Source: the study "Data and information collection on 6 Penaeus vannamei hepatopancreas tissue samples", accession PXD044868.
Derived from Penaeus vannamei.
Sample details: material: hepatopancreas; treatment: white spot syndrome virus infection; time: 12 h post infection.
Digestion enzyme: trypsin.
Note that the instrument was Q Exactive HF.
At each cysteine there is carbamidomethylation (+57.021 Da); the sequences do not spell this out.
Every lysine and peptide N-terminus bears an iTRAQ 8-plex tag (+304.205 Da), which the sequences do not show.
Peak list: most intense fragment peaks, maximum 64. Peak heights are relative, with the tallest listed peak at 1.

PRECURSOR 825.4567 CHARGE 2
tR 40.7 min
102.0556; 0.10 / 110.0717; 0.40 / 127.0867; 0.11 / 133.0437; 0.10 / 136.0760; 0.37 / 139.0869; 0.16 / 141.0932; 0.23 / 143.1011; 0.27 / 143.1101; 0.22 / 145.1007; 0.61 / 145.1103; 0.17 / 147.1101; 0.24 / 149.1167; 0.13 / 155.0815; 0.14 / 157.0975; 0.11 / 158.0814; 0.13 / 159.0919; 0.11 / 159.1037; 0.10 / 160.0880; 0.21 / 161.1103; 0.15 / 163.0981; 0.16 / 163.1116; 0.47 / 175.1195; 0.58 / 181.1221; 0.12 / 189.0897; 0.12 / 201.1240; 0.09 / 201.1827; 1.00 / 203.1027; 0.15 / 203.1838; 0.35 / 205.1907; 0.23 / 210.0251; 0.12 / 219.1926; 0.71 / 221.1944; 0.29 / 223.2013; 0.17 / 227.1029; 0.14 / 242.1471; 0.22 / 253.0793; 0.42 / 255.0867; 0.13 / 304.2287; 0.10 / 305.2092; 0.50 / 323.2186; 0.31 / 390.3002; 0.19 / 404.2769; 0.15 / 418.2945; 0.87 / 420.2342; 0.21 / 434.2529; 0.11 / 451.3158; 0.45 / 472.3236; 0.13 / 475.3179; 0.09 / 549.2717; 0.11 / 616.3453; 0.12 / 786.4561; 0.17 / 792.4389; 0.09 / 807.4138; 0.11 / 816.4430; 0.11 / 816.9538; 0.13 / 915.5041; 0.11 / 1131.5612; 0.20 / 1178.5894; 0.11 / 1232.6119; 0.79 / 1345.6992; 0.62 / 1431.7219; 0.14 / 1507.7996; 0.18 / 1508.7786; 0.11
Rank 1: ITSEEANEILAR, confident
PTMs: only the fixed ones; Formula: C63[13C]7H120N19[15N]O25; Calculated mass: 1648.8939 Da; Share of listed intensity explained: 22%; Protein match: Tyrosine-protein kinase (C7M84_010331, A0A423T4D1); Taxon: Penaeus vannamei; Measured neutral mass: 1648.899 Da; Residues the ladder does not order: S3-E4, A6-E8, I9-A11
Ions assigned: 102.06 Imm-E, 175.12 y1, 390.30 a1, 418.29 b1, 472.32 y4, 786.46 y7, 816.44 precursor-18^2, 816.95 precursor-17^2, 915.50 y8, 1131.56 y10, 1178.59 b8, 1232.61 y11